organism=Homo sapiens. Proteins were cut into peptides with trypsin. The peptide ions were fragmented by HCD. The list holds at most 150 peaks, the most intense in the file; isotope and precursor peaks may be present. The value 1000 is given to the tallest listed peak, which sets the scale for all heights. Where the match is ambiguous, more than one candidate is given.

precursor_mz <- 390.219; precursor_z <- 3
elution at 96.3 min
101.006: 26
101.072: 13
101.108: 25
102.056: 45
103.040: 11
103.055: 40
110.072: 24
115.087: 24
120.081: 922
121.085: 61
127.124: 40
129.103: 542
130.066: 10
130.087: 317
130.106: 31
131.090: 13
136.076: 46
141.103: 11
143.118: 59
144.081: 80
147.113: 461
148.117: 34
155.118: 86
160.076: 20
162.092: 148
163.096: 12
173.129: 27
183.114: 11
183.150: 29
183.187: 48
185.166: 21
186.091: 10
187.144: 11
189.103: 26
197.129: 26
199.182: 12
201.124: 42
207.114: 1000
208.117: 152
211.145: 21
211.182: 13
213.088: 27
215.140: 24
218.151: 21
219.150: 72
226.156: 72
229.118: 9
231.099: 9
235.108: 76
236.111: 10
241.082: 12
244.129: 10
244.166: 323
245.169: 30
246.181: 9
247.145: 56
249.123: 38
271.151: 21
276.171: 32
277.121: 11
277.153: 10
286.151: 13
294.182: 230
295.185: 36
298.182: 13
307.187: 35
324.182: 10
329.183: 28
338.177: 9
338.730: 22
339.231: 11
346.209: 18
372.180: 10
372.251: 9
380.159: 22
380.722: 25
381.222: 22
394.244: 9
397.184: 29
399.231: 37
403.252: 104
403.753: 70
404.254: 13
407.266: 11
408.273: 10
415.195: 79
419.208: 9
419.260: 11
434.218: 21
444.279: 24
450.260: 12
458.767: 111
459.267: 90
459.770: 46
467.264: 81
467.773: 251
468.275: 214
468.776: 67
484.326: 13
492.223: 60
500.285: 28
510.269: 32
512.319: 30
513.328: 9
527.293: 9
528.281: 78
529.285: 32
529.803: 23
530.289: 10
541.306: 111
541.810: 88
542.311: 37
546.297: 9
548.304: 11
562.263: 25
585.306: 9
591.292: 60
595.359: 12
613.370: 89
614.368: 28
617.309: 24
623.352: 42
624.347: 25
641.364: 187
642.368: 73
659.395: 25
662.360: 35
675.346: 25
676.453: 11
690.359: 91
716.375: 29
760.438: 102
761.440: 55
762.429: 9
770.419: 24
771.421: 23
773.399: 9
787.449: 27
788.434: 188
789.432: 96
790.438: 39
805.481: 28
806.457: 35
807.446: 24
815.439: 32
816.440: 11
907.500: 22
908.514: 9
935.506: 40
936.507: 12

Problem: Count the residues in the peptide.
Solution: The peptide has 9 residues.

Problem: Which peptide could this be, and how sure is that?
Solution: SFEERLIFK
Probability: 0.99
Next best: none close

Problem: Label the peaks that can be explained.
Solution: 101.108 = immonium K | 102.056 = immonium E | 120.081 = immonium F | 121.085 = immonium F 13C | 129.103 = y1-18 | 130.087 = y1-17 | 130.106 = y1-18 13C | 131.090 = y1-17 13C | 147.113 = y1 | 148.117 = y1 13C | 207.114 = a2 | 208.117 = a2 13C | 235.108 = b2 | 236.111 = b2 13C | 249.123 = internal FE-28 | 276.171 = y2-18 | 277.121 = internal FE | 277.153 = y2-17 | 286.151 = internal ER | 294.182 = y2 | 295.185 = y2 13C | 338.730 = y5^2 | 339.231 = y5^2 13C | 394.244 = y6-18^2 | 397.184 = internal EER-18 | 403.252 = y6^2 | 403.753 = y6^2 13C | 404.254 = y6^2 13C2 | 407.266 = y3 | 415.195 = internal EER | 458.767 = y7-18^2 | 459.267 = y7-18^2 13C | 459.770 = y7-18^2 13C2 | 467.773 = y7^2 | 468.275 = y7^2 13C | 468.776 = y7^2 13C2 | 512.319 = internal ERLI | 513.328 = internal ERLI 13C | 528.281 = internal EERL | 529.285 = internal EERL 13C | 530.289 = internal EERL 13C2 | 541.306 = y8^2 | 541.810 = y8^2 13C | 542.311 = y8^2 13C2 | 562.263 = internal FEER | 676.453 = y5